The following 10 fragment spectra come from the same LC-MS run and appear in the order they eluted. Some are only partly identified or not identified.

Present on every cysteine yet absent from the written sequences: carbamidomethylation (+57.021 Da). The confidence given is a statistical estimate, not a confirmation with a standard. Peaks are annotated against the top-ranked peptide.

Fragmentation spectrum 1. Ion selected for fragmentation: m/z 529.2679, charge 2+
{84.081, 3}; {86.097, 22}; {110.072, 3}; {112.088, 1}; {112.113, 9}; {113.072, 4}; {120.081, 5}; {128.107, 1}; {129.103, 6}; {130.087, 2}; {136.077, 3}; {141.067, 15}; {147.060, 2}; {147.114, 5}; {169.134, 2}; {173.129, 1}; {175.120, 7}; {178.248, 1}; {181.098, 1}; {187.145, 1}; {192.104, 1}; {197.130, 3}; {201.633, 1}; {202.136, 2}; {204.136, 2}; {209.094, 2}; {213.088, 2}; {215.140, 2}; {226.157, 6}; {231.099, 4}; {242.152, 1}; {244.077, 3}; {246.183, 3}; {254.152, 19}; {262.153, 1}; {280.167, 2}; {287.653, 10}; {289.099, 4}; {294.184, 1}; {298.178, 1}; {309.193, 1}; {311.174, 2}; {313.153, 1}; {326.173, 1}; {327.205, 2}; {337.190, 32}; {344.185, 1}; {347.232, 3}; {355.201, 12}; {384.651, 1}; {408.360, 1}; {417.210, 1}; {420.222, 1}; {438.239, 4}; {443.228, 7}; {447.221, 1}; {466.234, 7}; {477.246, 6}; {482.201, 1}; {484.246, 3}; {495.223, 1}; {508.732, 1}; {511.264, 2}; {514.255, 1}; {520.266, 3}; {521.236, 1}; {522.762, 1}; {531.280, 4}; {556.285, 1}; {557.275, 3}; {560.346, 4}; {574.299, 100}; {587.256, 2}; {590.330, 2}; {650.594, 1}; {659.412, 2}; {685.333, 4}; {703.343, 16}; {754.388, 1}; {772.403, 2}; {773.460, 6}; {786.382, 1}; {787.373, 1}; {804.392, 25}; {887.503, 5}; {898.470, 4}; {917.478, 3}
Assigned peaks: y1 (175.120) | y2 (262.153) | y4 (420.222) | y5 (477.246) | y6 (574.299) | y6^2+ (287.653) | y7 (703.343) | y8 (804.392) | y9 (917.478) | b2 (141.067) | b3 (254.152) | b4 (355.201) | b5 (484.246) | y6-H2O (556.285) | y6-NH3 (557.275) | y7-H2O (685.333) | y8-H2O (786.382) | b4-H2O (337.190) | b5-H2O (466.234) | a2 (113.072) | a3 (226.157) | a4 (327.205) | prec-H2O^2+ (520.266) | internal LT-CO (187.145) | internal LT-H2O (197.130) | internal TE-H2O (213.088) | internal LT (215.140) | internal TE (231.099) | internal PGGT (313.153) | internal LTE-H2O (326.173) | internal LTE (344.185) | immonium L/I (86.097) | immonium R-NH3 (112.088)
Proposed peptide: (+26)-GGLTEPGGTSR (0.85)
PTMs: an acetaldehyde adduct on the N-terminus; Intensity explained: 71%

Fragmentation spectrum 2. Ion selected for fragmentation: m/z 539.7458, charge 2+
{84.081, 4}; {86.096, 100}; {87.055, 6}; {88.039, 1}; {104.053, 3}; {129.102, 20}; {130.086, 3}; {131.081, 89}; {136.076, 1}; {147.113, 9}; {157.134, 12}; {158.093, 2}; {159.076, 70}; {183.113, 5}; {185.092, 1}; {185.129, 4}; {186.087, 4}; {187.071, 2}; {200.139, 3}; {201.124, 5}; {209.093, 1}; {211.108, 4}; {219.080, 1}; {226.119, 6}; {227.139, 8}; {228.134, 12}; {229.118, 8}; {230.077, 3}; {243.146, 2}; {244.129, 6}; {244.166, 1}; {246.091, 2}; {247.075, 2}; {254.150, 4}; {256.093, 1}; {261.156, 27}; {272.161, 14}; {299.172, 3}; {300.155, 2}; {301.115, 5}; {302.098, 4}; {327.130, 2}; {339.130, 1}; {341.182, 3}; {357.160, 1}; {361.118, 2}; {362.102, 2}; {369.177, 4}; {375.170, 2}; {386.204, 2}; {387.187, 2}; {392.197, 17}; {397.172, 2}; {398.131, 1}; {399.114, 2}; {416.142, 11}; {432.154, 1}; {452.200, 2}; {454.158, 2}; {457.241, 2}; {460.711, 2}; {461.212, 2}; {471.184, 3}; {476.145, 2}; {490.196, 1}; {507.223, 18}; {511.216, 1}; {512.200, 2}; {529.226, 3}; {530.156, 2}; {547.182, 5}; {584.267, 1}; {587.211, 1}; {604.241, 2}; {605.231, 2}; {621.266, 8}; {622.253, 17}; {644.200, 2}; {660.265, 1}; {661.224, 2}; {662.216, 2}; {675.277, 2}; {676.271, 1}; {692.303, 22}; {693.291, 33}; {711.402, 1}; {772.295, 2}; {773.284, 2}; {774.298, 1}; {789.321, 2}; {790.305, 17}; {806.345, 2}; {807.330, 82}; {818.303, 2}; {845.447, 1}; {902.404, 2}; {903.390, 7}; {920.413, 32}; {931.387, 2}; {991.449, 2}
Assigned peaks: y1 (147.113) | y2 (261.156) | y3 (392.197) | y4 (507.223) | y5 (622.253) | y6 (693.291) | y7 (807.330) | y8 (920.413) | y8^2+ (460.711) | y9 (991.449) | b2 (159.076) | b3 (272.161) | b4 (386.204) | b5 (457.241) | y1-H2O (129.102) | y1-NH3 (130.086) | y2-H2O (243.146) | y2-NH3 (244.129) | y3-NH3 (375.170) | y4-NH3 (490.196) | y5-H2O (604.241) | y6-H2O (675.277) | y7-H2O (789.321) | y7-NH3 (790.305) | y8-H2O (902.404) | y8-NH3 (903.390) | y8-NH3^2+ (452.200) | b3-H2O (254.150) | b4-NH3 (369.177) | a2 (131.081) | a3 (244.166) | internal AL-CO (157.134) | internal NA-CO (158.093) | internal AL (185.129) | internal NA (186.087) | internal AN(deam) (187.071) | internal LN-CO (200.139) | internal DM-CO (219.080) | internal LN (228.134) | internal MN (246.091) | internal DM (247.075) | internal ALN (299.172) | internal NAN(deam) (301.115) | internal AN(deam)D (302.098) | internal DMN (361.118) | internal N(deam)DM (362.102) | internal NAN(deam)D (416.142) | internal N(deam)DMN (476.145) | immonium K-NH3 (84.081) | immonium L/I (86.096) | immonium N (87.055) | immonium D (88.039) | immonium M (104.053) | y8^2+ iso1 (461.212)
Proposed peptide: SALNAN(deam)DMNK (0.95)
PTMs: deamidation on N6; Intensity explained: 83%

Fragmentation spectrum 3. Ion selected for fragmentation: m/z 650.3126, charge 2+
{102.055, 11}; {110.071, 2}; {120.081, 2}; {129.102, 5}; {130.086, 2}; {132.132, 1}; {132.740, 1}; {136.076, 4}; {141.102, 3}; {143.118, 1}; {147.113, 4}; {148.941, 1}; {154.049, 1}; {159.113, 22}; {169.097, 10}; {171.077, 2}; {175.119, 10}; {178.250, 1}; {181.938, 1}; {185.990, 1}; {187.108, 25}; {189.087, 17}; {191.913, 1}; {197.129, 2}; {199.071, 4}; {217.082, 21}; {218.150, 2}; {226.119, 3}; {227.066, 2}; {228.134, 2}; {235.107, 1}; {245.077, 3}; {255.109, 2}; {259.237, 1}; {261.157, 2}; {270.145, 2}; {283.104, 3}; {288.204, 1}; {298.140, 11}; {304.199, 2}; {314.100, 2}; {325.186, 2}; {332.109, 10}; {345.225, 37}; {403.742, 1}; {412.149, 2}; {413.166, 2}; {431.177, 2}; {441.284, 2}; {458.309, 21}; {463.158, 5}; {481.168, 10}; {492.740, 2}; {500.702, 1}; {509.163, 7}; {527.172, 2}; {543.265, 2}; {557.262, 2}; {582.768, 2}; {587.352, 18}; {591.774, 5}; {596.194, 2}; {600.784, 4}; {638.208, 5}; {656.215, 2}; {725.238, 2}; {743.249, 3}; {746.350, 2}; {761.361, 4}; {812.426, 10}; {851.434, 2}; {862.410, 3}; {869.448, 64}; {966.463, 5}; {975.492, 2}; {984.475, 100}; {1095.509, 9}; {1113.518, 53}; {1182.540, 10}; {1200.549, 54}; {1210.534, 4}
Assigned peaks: y1 (175.119) | y2 (288.204) | y3 (345.225) | y4 (458.309) | y5 (587.352) | y8 (812.426) | y9 (869.448) | y10 (984.475) | y10^2+ (492.740) | y11 (1113.518) | y11^2+ (557.262) | y12 (1200.549) | y12^2+ (600.784) | b2 (187.108) | b4 (431.177) | y4-NH3 (441.284) | y9-H2O (851.434) | y10-H2O (966.463) | y11-H2O (1095.509) | y12-H2O (1182.540) | y12-H2O^2+ (591.774) | b2-H2O (169.097) | b3-H2O (298.140) | b4-H2O (413.166) | a2 (159.113) | internal SE-CO (189.087) | internal SE-H2O (199.071) | internal SE (217.082) | internal ED-H2O (227.066) | internal ED (245.077) | internal GN(-nh3)GA (283.104) | internal SED-H2O (314.100) | internal SED (332.109) | immonium E (102.055)
Proposed peptide: VSEDGN(-nh3)GAEIGLR (0.70)

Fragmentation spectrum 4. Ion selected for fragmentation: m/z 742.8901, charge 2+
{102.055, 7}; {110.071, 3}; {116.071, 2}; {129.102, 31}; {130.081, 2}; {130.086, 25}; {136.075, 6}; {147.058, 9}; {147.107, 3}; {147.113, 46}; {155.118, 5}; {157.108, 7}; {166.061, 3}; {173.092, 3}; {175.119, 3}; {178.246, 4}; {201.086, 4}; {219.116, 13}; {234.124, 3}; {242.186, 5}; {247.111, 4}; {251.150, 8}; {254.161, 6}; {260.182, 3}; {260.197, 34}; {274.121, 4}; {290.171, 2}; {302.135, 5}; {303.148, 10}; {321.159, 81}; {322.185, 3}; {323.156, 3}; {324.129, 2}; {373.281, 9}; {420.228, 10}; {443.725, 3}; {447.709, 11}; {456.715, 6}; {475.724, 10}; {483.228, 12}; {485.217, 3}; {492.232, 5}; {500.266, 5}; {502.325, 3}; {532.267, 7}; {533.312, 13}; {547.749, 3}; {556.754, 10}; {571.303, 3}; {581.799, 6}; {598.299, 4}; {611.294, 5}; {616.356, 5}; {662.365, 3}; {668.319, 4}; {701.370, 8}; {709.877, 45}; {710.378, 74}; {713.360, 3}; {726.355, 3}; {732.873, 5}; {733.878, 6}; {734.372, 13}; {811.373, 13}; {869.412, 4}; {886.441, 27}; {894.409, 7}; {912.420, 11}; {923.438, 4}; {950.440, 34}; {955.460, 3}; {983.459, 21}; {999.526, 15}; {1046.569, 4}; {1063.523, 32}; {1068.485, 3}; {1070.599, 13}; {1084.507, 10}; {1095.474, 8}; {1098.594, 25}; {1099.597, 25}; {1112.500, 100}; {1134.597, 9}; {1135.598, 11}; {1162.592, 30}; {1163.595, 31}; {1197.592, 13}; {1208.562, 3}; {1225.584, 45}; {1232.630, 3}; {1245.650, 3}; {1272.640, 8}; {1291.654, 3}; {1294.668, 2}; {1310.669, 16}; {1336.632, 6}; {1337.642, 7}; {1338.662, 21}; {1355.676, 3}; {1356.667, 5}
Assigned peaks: y1 (147.113) | y2 (260.197) | y3 (373.281) | y4 (502.325) | b4 (611.294) | b5 (668.319) | b6 (811.373) | b7 (912.420) | b7^2+ (456.715) | b8 (983.459) | b8^2+ (492.232) | b9 (1112.500) | b9^2+ (556.754) | b10 (1225.584) | b11 (1338.662) | y1-H2O (129.102) | y1-NH3 (130.086) | y2-H2O (242.186) | y11-H2O (1310.669) | b7-H2O (894.409) | b7-H2O^2+ (447.709) | b8-H2O^2+ (483.228) | b9-NH3 (1095.474) | b9-H2O^2+ (547.749) | b10-NH3 (1208.562) | a8 (955.460) | a9 (1084.507) | a10 (1197.592) | prec-NH3^2+ (734.372) | internal GE(me)T (302.135) | immonium E (102.055) | immonium Y (136.075)
Proposed peptide: RQYYGE(me)TAEILK (0.90)
PTMs: methylation on E6; Intensity explained: 42%; From protein: Triosephosphate isomerase (tpiA, A0A2M8TS90); Protein's organism: Prevotella intermedia

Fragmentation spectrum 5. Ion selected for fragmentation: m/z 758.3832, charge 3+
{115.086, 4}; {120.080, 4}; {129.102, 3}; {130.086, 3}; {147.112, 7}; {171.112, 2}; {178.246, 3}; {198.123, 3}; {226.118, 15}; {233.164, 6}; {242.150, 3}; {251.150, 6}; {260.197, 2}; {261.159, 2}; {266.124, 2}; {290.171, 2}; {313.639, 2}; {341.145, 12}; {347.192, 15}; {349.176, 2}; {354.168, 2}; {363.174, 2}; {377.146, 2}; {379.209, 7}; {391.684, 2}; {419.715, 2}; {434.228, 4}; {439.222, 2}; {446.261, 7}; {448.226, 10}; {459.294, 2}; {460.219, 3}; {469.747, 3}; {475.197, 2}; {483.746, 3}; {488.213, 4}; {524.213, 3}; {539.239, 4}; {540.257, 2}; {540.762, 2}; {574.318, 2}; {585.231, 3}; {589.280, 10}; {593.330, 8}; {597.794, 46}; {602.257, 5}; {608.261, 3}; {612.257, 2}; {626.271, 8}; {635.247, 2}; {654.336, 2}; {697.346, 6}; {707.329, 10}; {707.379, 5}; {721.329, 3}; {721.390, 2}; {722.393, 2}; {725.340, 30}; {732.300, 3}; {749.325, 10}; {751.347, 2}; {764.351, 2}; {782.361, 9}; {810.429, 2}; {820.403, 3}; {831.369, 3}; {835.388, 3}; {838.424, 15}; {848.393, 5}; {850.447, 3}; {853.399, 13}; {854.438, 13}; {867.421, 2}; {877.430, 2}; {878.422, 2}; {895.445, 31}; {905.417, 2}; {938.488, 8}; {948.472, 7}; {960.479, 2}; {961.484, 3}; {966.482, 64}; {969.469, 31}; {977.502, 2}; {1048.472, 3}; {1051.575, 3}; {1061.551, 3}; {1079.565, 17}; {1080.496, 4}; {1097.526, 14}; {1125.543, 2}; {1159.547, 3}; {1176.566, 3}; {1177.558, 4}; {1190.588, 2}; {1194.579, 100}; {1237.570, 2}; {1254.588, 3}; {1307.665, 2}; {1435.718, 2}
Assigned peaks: y1 (147.112) | y2 (290.171) | y3 (347.192) | y4 (446.261) | y5 (593.330) | y6 (707.379) | y7 (854.438) | y8 (969.469) | y9 (1097.526) | y10 (1194.579) | y10^2+ (597.794) | y11 (1307.665) | y11^2+ (654.336) | y13 (1435.718) | b2 (251.150) | b3 (379.209) | b4 (539.239) | b5 (626.271) | b5^2+ (313.639) | b6 (725.340) | b6^2+ (363.174) | b7 (838.424) | b7^2+ (419.715) | b8 (895.445) | b8^2+ (448.226) | b9 (966.482) | b9^2+ (483.746) | b10 (1079.565) | y1-H2O (129.102) | y1-NH3 (130.086) | y9-NH3 (1080.496) | y9-H2O^2+ (540.257) | y10-H2O (1176.566) | y10-NH3 (1177.558) | y10-NH3^2+ (589.280) | b5-H2O (608.261) | b6-H2O (707.329) | b6-H2O^2+ (354.168) | b8-H2O (877.430) | b8-NH3 (878.422) | b8-H2O^2+ (439.222) | b9-H2O (948.472) | b10-H2O (1061.551) | a6 (697.346) | a7 (810.429) | a9 (938.488) | a10 (1051.575) | internal IG (171.112) | internal PQ-CO (198.123) | internal PQ (226.118) | internal IGA (242.150) | internal HQ (266.124) | internal PQD (341.145) | internal DFN (377.146) | internal CSVI (460.219) | internal QCSV (475.197) | internal PQDF (488.213) | internal DFNF (524.213) | internal PQDFN (602.257) | internal PQDFNF (749.325) | immonium F (120.080) | y9-H2O^2+ iso1 (540.762)
Proposed peptide: IHQCSVIGALPQDFNFVGE(me)K (0.90)
PTMs: methylation on E19; Intensity explained: 84%

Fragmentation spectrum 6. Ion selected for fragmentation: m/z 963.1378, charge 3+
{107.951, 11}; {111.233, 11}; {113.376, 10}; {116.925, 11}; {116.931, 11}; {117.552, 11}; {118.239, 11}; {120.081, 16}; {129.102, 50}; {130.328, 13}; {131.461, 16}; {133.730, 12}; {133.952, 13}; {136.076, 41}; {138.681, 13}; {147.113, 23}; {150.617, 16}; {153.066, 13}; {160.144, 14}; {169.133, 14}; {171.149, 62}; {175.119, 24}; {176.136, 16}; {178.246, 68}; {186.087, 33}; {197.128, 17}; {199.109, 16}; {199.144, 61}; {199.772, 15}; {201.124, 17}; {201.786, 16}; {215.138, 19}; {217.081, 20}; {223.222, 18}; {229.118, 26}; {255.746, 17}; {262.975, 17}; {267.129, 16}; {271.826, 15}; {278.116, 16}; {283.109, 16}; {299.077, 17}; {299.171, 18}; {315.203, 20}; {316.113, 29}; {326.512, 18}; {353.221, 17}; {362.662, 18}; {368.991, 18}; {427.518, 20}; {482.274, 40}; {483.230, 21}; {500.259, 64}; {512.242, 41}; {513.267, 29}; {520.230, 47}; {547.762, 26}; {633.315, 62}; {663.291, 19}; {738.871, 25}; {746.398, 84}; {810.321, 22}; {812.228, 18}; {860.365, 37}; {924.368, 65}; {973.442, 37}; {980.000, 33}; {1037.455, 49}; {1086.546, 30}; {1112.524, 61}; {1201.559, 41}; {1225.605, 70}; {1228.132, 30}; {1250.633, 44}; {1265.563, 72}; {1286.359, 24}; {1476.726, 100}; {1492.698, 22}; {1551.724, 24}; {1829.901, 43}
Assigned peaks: y1 (175.119) | y4 (500.259) | y5 (663.291) | y6 (810.321) | y7 (924.368) | y8 (1037.455) | y10 (1265.563) | y12 (1492.698) | b3 (316.113) | b11 (1112.524) | b12 (1225.605) | y4-NH3 (483.230) | y7-CH4SO (860.365) | y9-CH4SO (1086.546) | y10-CH4SO (1201.559) | y16-NH3 (1829.901) | b10-H2O^2+ (512.242) | b11-H2O^2+ (547.762) | internal LGQ (299.171)
Proposed peptide: DAENKPVEGTAILGQVDILNM(ox)M(diox)PNNR (0.40)

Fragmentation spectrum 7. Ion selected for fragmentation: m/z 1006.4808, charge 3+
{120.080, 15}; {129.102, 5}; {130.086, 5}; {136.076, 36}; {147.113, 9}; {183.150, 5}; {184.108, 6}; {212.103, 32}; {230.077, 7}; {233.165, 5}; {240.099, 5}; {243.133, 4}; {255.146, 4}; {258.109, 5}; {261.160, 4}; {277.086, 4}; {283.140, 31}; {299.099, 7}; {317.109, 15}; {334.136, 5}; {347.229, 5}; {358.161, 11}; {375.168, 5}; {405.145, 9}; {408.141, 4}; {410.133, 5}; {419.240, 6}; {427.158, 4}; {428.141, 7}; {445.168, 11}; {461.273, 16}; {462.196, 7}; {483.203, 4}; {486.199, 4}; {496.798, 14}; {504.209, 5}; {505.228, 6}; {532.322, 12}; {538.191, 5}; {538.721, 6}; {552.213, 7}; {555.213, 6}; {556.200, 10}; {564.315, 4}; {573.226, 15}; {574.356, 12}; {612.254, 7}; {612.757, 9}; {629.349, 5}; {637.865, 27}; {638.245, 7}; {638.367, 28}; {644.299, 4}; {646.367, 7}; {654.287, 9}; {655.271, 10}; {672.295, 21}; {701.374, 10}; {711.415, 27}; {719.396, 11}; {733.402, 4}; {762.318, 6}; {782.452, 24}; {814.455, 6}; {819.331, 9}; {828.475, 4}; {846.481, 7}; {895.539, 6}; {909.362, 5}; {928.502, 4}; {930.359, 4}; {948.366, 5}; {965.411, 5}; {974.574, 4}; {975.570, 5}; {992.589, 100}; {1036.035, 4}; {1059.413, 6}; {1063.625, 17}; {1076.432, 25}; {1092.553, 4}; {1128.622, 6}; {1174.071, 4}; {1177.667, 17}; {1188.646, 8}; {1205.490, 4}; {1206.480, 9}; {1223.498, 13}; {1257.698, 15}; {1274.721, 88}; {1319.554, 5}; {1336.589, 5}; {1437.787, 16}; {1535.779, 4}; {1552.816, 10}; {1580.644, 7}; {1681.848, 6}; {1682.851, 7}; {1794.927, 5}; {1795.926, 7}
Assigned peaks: y1 (147.113) | y3 (347.229) | y4 (461.273) | y5 (574.356) | y6 (711.415) | y7 (782.452) | y8 (895.539) | y9 (992.589) | y9^2+ (496.798) | y10 (1063.625) | y10^2+ (532.322) | y11 (1177.667) | y12 (1274.721) | y12^2+ (637.865) | y13 (1437.787) | y13^2+ (719.396) | y14 (1552.816) | y15 (1681.848) | y16 (1794.927) | b3 (317.109) | b4 (445.168) | b5 (573.226) | b6 (672.295) | b7 (819.331) | b8 (948.366) | b9 (1076.432) | b10 (1223.498) | b11 (1336.589) | b13 (1580.644) | y1-H2O (129.102) | y1-NH3 (130.086) | y9-H2O (974.574) | y9-NH3 (975.570) | y12-NH3 (1257.698) | y12-NH3^2+ (629.349) | y14-NH3 (1535.779) | b3-H2O (299.099) | b4-H2O (427.158) | b4-NH3 (428.141) | b5-H2O (555.213) | b5-NH3 (556.200) | b6-H2O (654.287) | b6-NH3 (655.271) | b8-H2O (930.359) | b9-NH3 (1059.413) | b10-H2O (1205.490) | b10-NH3 (1206.480) | b11-NH3 (1319.554) | a6 (644.299) | internal PN-CO (184.108) | internal PN (212.103) | internal N(deam)N (230.077) | internal FL-CO (233.165) | internal EQ-H2O (240.099) | internal LE (243.133) | internal EQ (258.109) | internal FL (261.160) | internal M(ox)E (277.086) | internal PNA (283.140) | internal LED (358.161) | internal QVM(ox) (375.168) | internal M(ox)EQ (405.145) | internal EDY (408.141) | internal PLAH (419.240) | internal QVM(ox)E (504.209) | internal FLED (505.228) | internal M(ox)EQF (552.213) | internal PNAPLA (564.315) | internal PLAHIN (646.367) | immonium F (120.080) | immonium Y (136.076) | y12^2+ iso1 (638.367) | y15 iso1 (1682.851) | y16 iso1 (1795.926)
Proposed peptide: SN(deam)NQQVM(ox)EQFLEDYPNAPLAHINSIK (0.70); or SNN(deam)QQVM(ox)EQFLEDYPNAPLAHINSIK (0.30)

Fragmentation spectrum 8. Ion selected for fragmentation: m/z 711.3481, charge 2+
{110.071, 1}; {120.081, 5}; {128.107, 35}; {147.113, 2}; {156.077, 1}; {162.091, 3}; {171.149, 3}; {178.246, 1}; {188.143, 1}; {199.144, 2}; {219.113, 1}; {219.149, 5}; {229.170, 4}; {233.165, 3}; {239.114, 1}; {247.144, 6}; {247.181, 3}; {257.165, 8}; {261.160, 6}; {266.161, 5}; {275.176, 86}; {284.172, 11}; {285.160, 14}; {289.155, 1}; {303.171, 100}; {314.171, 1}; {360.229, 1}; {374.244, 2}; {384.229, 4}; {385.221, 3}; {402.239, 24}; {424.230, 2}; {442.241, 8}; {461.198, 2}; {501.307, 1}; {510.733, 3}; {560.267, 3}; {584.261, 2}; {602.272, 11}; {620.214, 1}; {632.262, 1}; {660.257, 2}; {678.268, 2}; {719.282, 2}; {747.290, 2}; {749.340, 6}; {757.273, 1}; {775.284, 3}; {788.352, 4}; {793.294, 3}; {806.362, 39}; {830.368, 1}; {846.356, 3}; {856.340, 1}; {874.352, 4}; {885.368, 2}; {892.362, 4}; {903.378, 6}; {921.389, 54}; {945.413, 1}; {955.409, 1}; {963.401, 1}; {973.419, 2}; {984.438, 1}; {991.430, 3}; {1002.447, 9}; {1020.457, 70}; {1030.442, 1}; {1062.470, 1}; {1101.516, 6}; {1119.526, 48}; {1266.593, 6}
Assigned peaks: y1 (147.113) | y2 (284.172) | y3 (385.221) | y4 (442.241) | y5 (602.272) | y6 (749.340) | y7 (806.362) | y8 (921.389) | y8^2+ (461.198) | y9 (1020.457) | y9^2+ (510.733) | y10 (1119.526) | y10^2+ (560.267) | y11 (1266.593) | b2 (303.171) | b3 (402.239) | b4 (501.307) | y2-H2O (266.161) | y4-H2O (424.230) | y5-H2O (584.261) | y7-H2O (788.352) | y8-H2O (903.378) | y9-H2O (1002.447) | y10-H2O (1101.516) | b2-H2O (285.160) | b3-H2O (384.229) | a1 (128.107) | a2 (275.176) | a3 (374.244) | internal VV-CO (171.149) | internal VV (199.144) | internal FV-CO (219.149) | internal TH (239.114) | internal FV (247.144) | internal VVD (314.171) | immonium H (110.071) | immonium F (120.081)
Proposed peptide: (ac)-LFVVDGFCGTHK (0.80)

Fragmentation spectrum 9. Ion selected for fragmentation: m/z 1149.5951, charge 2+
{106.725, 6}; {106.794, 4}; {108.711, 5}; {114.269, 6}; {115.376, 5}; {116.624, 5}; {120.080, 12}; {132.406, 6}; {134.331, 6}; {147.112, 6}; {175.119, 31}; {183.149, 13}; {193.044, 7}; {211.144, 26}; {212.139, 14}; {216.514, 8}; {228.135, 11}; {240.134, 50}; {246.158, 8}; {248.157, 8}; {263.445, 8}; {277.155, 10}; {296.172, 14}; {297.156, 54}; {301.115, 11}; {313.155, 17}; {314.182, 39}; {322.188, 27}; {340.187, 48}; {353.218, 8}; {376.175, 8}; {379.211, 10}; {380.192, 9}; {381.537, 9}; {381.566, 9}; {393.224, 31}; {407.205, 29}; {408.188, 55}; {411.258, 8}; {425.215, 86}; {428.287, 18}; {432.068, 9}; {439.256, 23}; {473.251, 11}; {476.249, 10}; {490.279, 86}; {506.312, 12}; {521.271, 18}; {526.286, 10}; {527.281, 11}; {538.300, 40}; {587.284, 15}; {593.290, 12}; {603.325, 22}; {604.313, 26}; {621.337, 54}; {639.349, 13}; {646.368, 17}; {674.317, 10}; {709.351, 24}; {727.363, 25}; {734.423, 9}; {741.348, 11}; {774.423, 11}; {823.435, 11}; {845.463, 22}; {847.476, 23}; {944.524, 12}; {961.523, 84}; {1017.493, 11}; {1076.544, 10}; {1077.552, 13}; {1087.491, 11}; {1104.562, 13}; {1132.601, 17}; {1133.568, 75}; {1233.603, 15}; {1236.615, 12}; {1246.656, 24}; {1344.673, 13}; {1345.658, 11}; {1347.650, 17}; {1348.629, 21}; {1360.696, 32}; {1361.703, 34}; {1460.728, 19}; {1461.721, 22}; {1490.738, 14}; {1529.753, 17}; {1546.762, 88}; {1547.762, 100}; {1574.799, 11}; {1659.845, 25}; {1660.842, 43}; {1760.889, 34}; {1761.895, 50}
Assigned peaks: y1 (175.119) | y2 (322.188) | y3 (393.224) | y4 (506.312) | y8 (847.476) | y9 (961.523) | y10 (1076.544) | y11 (1133.568) | y12 (1246.656) | y13 (1360.696) | y15 (1546.762) | y16 (1659.845) | y17 (1760.889) | b2 (240.134) | b3 (297.156) | b4 (425.215) | b5 (538.300) | b6 (639.349) | y5-NH3 (603.325) | b4-H2O (407.205) | b4-NH3 (408.188) | b5-NH3 (521.271) | b6-H2O (621.337) | b7-H2O (734.423) | b17-H2O (1660.842) | a2 (212.139) | internal NI (228.135) | internal GEN (301.115) | immonium F (120.080) | y10 iso1 (1077.552) | y13 iso1 (1361.703) | y15 iso1 (1547.762) | y17 iso1 (1761.895)
Proposed peptide: (+26)-VNGQLTLGENIGDNGGLNIAFR (0.85)
PTMs: an acetaldehyde adduct on the N-terminus; Intensity explained: 57%

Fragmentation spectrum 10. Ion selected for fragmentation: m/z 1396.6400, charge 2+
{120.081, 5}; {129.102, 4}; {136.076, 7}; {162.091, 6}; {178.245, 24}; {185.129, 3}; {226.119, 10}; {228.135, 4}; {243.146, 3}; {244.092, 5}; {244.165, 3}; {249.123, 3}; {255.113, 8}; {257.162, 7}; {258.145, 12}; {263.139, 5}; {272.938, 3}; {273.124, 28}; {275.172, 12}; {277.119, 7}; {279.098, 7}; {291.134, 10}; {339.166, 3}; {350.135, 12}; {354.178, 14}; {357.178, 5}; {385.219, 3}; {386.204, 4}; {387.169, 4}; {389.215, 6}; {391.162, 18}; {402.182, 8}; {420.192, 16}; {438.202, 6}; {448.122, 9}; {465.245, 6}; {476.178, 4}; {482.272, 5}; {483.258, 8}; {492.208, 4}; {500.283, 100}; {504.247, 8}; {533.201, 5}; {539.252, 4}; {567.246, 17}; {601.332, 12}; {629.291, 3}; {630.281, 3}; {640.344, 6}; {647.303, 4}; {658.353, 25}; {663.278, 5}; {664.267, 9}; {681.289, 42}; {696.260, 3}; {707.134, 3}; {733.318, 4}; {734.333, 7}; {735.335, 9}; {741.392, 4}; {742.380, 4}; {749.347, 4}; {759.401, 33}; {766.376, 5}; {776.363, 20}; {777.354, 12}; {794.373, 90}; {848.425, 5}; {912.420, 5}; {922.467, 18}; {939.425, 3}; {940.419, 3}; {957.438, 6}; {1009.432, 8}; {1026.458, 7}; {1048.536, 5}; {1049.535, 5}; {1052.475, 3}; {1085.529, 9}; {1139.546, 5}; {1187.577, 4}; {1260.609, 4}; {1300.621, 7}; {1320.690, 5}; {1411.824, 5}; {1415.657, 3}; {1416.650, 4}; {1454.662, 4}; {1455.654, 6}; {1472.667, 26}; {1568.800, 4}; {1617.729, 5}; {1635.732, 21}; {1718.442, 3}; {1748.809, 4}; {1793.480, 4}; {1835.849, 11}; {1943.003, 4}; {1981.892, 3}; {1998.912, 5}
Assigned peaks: y2 (275.172) | y4 (500.283) | y5 (601.332) | y6 (658.353) | y7 (759.401) | y8 (922.467) | y9 (1085.529) | y11 (1300.621) | y12 (1415.657) | y13 (1472.667) | y14 (1635.732) | y15 (1748.809) | y16 (1835.849) | y17 (1998.912) | b2 (291.134) | b3 (438.202) | b4 (567.246) | b5 (681.289) | b6 (794.373) | b7 (957.438) | y1-H2O (129.102) | y2-H2O (257.162) | y2-NH3 (258.145) | y3-H2O (385.219) | y3-NH3 (386.204) | y4-H2O (482.272) | y4-NH3 (483.258) | y6-H2O (640.344) | y7-H2O (741.392) | y7-NH3 (742.380) | y13-H2O (1454.662) | y13-NH3 (1455.654) | y14-H2O (1617.729) | y17-NH3 (1981.892) | b2-H2O (273.124) | b3-H2O (420.192) | b5-H2O (663.278) | b5-NH3 (664.267) | b6-H2O (776.363) | b6-NH3 (777.354) | b7-H2O (939.425) | b7-NH3 (940.419) | b8-H2O (1026.458) | b9-H2O (1139.546) | a1 (162.091) | a2 (263.139) | a4 (539.252) | a6 (766.376) | internal PQ (226.119) | internal NL (228.135) | internal EN (244.092) | internal TF (249.123) | internal FE (277.119) | internal ENL-H2O (339.166) | internal PQQ (354.178) | internal ENL (357.178) | internal FEN (391.162) | internal TFEN (492.208) | internal FENL (504.247) | immonium F (120.081) | immonium Y (136.076) | y12 iso1 (1416.650)
Proposed peptide: (ac)-FTFENLYSLYGDNTYYTGTPQQK (0.75)

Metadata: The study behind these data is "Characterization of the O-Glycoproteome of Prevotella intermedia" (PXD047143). Biological source: Prevotella intermedia ATCC 25611 = DSM 20706. Sample conditions: strain: ATCC 25611. Enzyme: trypsin. For these measurements the instrument was Orbitrap Fusion Lumos.